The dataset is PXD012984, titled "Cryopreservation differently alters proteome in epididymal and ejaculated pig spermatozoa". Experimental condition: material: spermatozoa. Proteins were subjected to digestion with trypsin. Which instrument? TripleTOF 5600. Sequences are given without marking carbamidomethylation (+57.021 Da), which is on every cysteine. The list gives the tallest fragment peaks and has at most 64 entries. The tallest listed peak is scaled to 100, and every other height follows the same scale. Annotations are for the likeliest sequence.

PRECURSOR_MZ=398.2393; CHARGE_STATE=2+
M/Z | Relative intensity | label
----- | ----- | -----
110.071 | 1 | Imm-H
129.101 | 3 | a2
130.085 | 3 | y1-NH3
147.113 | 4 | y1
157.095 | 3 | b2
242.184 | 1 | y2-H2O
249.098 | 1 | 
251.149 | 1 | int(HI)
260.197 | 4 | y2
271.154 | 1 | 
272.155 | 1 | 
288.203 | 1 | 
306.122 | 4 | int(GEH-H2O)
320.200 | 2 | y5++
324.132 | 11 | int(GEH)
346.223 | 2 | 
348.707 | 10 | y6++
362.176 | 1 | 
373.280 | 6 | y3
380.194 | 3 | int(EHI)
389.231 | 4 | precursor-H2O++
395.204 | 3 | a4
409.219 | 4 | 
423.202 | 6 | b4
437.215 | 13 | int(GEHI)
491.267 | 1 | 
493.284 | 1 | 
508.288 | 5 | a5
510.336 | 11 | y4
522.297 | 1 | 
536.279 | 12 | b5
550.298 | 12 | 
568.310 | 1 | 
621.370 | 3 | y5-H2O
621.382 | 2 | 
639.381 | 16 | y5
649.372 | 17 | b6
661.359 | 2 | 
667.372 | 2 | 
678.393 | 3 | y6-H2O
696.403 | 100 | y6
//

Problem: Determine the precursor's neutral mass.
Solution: Computed: 794.464 Da. Method: (m/z − 1.00728) × 2.

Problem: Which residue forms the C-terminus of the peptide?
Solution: Lysine (K)

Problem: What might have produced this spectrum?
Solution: VGEHILK
P(correct): 99%
Also possible: none found